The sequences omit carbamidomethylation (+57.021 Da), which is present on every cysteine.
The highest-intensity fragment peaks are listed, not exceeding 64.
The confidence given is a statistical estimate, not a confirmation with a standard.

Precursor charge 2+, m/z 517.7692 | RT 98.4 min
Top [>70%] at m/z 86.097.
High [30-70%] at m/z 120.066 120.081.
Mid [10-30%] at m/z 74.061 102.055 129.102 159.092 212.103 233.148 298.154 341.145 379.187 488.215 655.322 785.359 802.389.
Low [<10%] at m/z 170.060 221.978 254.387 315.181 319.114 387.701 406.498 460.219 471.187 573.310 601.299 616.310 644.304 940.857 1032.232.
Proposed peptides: {"WKPNEFIT": 0.99}
Elemental formula: C50H71N11O13 | Matched intensity: 77% | Cleavages seen: 4 of 7 | Taxon: Trypanosoma cruzi
Assigned peaks:
Imm-T: 74.061
Imm-L/I: 86.097
y1-H2O: 102.055
y1: 120.066
Imm-F: 120.081
Imm-W: 159.092
int. PN: 212.103
y2: 233.148
b2-NH3: 298.154
b2: 315.181
int. PNE: 341.145
int. PNEF: 488.215
int. PNEFI: 601.299
b5: 655.322
b6-NH3: 785.359
b6: 802.389

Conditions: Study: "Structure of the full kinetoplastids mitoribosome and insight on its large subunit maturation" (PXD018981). Organisms in this study: Leishmania tarentolae and Trypanosoma cruzi cruzi. Digestion protease: trypsin. Data acquired on Q Exactive.